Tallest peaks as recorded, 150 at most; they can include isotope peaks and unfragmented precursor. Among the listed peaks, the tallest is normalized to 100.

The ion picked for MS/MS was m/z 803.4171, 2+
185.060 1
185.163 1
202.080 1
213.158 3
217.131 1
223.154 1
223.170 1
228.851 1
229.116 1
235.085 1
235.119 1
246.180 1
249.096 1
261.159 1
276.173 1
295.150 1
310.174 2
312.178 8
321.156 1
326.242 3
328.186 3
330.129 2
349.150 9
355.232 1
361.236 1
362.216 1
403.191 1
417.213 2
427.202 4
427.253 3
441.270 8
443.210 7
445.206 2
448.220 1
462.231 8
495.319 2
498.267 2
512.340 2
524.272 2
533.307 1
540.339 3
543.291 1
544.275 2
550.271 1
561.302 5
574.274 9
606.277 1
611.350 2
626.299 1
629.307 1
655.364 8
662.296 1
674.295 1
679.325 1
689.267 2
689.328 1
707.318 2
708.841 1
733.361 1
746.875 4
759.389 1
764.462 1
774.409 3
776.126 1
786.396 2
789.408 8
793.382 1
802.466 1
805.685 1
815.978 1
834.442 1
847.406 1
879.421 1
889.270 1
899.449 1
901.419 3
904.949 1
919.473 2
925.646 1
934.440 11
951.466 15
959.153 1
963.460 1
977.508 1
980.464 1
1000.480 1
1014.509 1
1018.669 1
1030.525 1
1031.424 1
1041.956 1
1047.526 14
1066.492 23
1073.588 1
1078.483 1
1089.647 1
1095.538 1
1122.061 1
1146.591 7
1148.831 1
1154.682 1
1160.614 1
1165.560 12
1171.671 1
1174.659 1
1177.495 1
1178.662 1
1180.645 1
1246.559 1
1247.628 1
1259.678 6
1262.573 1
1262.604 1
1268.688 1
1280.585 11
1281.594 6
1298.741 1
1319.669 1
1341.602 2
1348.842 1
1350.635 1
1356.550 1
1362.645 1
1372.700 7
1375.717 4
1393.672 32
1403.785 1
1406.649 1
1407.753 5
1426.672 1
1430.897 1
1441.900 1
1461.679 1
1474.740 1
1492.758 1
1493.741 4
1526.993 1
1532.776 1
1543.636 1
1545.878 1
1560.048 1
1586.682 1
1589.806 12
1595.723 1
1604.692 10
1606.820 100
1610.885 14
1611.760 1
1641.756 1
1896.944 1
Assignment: LVLDVDYTLFDHR, 99%
Modifications: none
Share of listed intensity explained: 36%
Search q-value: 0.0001
Protein match: Ubiquitin-like domain-containing CTD phosphatase 1 (Ublcp1, Q8BGR9)
Residues: 140-152
Observed mass: 1604.820 Da
Specificity: one end was not made by the enzyme
Peaks accounted for: 185.163 [a2] | 213.158 [b2] | 295.150 [y2-NH3] | 312.178 [y2] | 326.242 [b3] | 328.186 [internal VLD] | 330.129 [internal DVD] | 427.202 [y3] | 427.253 [internal VLDV] | 441.270 [b4] | 443.210 [internal LDVD] | 512.340 [a5] | 540.339 [b5] | 574.274 [y4] | 655.364 [b6] | 746.875 [y12 2+] | 919.473 [b8] | 934.440 [y7-NH3] | 951.466 [y7] | 1066.492 [y8] | 1165.560 [y9] | 1262.573 [y10-H2O] | 1280.585 [y10] | 1281.594 [y10 iso1] | 1393.672 [y11] | 1474.740 [y12-H2O]

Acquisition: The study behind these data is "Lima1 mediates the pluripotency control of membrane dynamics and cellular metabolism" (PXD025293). Species of origin: Mus musculus. Proximity-biotinylated lysates (1 mg) digested with LysC/trypsin; biotinylated peptides enriched with anti-biotin antibody beads; C18 Stage tips; nanoElute C18 90 min gradient; timsTOF Pro positive mode PASEF. Sample details: treatment: proximity-dependent biotinylation of Lima1 interactors; extract: anti-biotin antibody enrichment of biotinylated peptides. Proteins were subjected to digestion with trypsin. Instrument used: timsTOF Pro. These are deconvoluted peaks, so an ion of higher charge, the precursor included, can appear at its 1+ m/z.